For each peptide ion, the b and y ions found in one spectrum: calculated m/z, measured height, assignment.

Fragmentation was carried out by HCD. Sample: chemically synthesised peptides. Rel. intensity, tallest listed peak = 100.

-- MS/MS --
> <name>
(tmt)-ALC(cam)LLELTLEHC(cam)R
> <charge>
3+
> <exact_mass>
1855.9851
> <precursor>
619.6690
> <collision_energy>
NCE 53
175.119;23 [y1]
236.608;4 [y3²⁺]
301.207;74 [b1]
335.150;16 [y2]
408.195;1 [y6²⁺]
414.291;78 [b2]
472.209;19 [y3]
574.322;100 [b3]
601.251;8 [y4]
687.406;28 [b4]
714.335;4 [y5]
800.490;7 [b5]
815.383;4 [y6]
928.467;2 [y7]
929.533;3 [b6]

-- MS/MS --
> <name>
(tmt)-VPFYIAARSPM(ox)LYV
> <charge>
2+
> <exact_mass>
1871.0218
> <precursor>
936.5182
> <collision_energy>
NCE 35
281.150;3 [y2]
329.239;100 [b1]
426.291;1 [b2]
573.360;4 [b3]
574.345;4 [b8²⁺]
617.861;2 [b9²⁺]
736.423;6 [b4]
849.507;4 [b5]
920.544;3 [b6]
991.581;3 [b7]
1023.529;2 [y9]
1136.613;2 [y10]
1543.798;6 [y13]

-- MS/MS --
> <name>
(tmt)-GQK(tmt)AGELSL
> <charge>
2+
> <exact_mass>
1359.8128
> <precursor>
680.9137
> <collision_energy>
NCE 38
132.102;2 [y1]
219.134;7 [y2]
287.192;6 [b1]
415.250;7 [b2]
422.276;10 [b4²⁺]
450.787;10 [b5²⁺]
515.308;100 [b6²⁺]
571.850;39 [b7²⁺]
615.366;30 [b8²⁺]
772.508;2 [b3]
843.545;1 [b4]
946.577;2 [y7]
1029.609;4 [b6]
1074.636;2 [y8]

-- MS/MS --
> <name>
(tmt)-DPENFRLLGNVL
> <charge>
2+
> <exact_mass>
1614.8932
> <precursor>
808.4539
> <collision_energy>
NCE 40
132.102;1 [y1]
231.170;4 [y2]
345.197;100 [b1]
442.250;3 [b2]
494.756;10 [b6²⁺]
551.298;1 [b7²⁺]
571.292;13 [b3]
607.840;1 [b8²⁺]
636.359;2 [y11²⁺]
685.335;18 [b4]
693.372;9 [b10²⁺]
742.907;1 [b11²⁺]
784.504;1 [y7]
832.404;5 [b5]
931.572;3 [y8]
1045.615;6 [y9]
1174.658;1 [y10]
1271.695;52 [b9]

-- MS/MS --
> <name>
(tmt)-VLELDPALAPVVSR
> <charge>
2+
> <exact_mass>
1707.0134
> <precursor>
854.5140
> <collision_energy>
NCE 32
175.119;6 [y1]
262.151;2 [y2]
329.239;26 [b1]
361.219;1 [y3]
442.323;13 [b2]
557.341;6 [y5]
571.365;21 [b3]
628.378;5 [y6]
684.449;9 [b4]
741.462;2 [y7]
799.476;80 [b5]
812.499;1 [y8]
909.552;100 [y9]
967.566;5 [b7]
1024.579;8 [y10]
1080.650;5 [b8]
1137.663;7 [y11]
1151.687;8 [b9]
1266.705;6 [y12]
1379.789;11 [y13]

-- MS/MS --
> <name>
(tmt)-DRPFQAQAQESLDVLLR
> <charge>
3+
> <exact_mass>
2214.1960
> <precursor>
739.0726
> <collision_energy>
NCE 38
175.119;55 [y1]
251.153;5 [b2²⁺]
288.203;8 [y2]
345.197;12 [b1]
373.213;7 [b4²⁺]
401.287;9 [y3]
437.243;15 [b5²⁺]
472.761;13 [b6²⁺]
500.355;79 [y4]
501.298;4 [b2]
536.790;54 [b7²⁺]
572.309;26 [b8²⁺]
598.351;3 [b3]
615.382;17 [y5]
636.338;35 [b9²⁺]
700.860;33 [b10²⁺]
728.466;5 [y6]
744.376;22 [b11²⁺]
800.918;5 [b12²⁺]
809.433;1 [y14²⁺]
815.499;34 [y7]
858.431;100 [b13²⁺]
873.478;5 [b5]
907.965;14 [b14²⁺]
936.010;8 [y16²⁺]
944.541;33 [y8]
964.507;5 [b15²⁺]
1021.049;5 [b16²⁺]
1072.600;22 [y9]
1143.637;28 [y10]
1271.695;8 [y11]
1342.733;6 [y12]
1470.791;2 [y13]
1487.744;1 [b11]
1714.912;2 [y15]

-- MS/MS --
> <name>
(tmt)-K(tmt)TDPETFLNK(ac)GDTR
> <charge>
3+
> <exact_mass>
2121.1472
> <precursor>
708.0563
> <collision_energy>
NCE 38
175.119;3 [y1]
276.167;37 [y2]
294.218;2 [b1²⁺]
344.742;2 [b2²⁺]
402.255;100 [b3²⁺]
448.215;1 [y4]
515.303;3 [b5²⁺]
565.827;3 [b6²⁺]
639.361;2 [b7²⁺]
695.903;1 [b8²⁺]
732.363;2 [y6]
803.503;2 [b3]
845.448;1 [y7]
1093.564;1 [y9]
1319.659;5 [y11]

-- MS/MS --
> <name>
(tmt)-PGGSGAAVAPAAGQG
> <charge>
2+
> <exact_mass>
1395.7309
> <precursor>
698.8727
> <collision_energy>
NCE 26
204.098;20 [y2]
261.119;14 [y3]
332.156;12 [y4]
500.246;95 [y6]
571.283;25 [y7]
656.357;9 [b6]
727.394;19 [b7]
826.462;43 [b8]
897.499;100 [b9]
1065.589;6 [b11]
1136.626;5 [b12]
1193.648;4 [b13]

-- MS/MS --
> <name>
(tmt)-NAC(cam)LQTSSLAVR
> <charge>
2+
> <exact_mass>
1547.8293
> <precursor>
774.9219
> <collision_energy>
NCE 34
175.119;100 [y1]
344.213;60 [b1]
415.250;20 [b2]
575.281;60 [b3]
688.365;40 [b4]
733.420;20 [y7]
816.424;60 [b5]
861.479;20 [y8]
974.563;20 [y9]
1091.535;40 [b8]
1134.594;40 [y10]
1205.631;80 [y11]
1275.656;40 [b10]
1374.725;20 [b11]

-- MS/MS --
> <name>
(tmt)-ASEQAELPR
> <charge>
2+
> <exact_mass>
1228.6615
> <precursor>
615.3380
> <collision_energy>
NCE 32
175.119;19 [y1]
272.172;24 [y2]
301.207;21 [b1]
385.256;61 [y3]
388.239;7 [b2]
514.298;3 [y4]
517.282;22 [b3]
585.336;7 [y5]
645.341;19 [b4]
713.394;19 [y6]
716.378;22 [b5]
842.437;6 [y7]
845.420;100 [b6]
929.469;27 [y8]
958.504;51 [b7]
1055.557;7 [b8]

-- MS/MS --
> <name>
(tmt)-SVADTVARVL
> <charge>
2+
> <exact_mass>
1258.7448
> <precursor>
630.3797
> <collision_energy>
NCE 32
231.170;7 [y2]
317.202;16 [b1]
387.271;2 [y3]
416.271;11 [b2]
458.309;2 [y4]
487.308;9 [b3]
515.298;72 [b8²⁺]
557.377;4 [y5]
564.832;26 [b9²⁺]
602.335;100 [b4]
658.425;96 [y6]
703.382;24 [b5]
773.452;9 [y7]
802.451;25 [b6]
844.489;21 [y8]
873.488;13 [b7]
943.557;20 [y9]

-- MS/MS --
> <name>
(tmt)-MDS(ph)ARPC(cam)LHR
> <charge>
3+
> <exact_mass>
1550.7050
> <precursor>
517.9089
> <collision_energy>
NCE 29
175.119;37 [y1]
312.178;2 [y2]
341.676;6 [y5²⁺]
361.211;1 [b1]
419.727;5 [y6²⁺]
435.691;30 [b5²⁺]
455.245;100 [y7²⁺]
476.238;14 [b2]
538.745;4 [y8²⁺]
620.774;1 [b8²⁺]
643.236;2 [b3]
682.345;36 [y5]
689.304;10 [b9²⁺]

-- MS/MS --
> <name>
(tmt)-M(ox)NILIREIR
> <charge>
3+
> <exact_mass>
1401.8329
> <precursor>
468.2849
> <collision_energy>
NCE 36
175.119;100 [y1]
287.177;5 [y4²⁺]
288.203;65 [y2]
343.719;11 [y5²⁺]
377.206;6 [b1]
400.261;8 [y6²⁺]
417.246;34 [y3]
456.803;11 [y7²⁺]
491.249;37 [b2]
493.805;4 [b6²⁺]
513.825;70 [y8²⁺]
558.326;8 [b7²⁺]
573.347;6 [y4]
604.333;20 [b3]
614.868;5 [b8²⁺]
686.431;8 [y5]
717.417;7 [b4]
799.515;5 [y6]
1026.642;4 [y8]

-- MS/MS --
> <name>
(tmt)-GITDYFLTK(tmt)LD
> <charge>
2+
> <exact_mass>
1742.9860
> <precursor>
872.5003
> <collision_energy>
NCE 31
287.192;12 [b1]
400.276;26 [b2]
501.323;10 [b3]
604.387;14 [y3]
616.350;83 [b4]
705.434;23 [y4]
749.440;79 [b9²⁺]
779.414;17 [b5]
805.982;100 [b10²⁺]
818.518;16 [y5]
926.482;13 [b6]
965.587;13 [y6]
1039.566;11 [b7]
1128.650;38 [y7]
1140.614;6 [b8]
1243.677;6 [y8]
1344.725;12 [y9]
1457.809;2 [y10]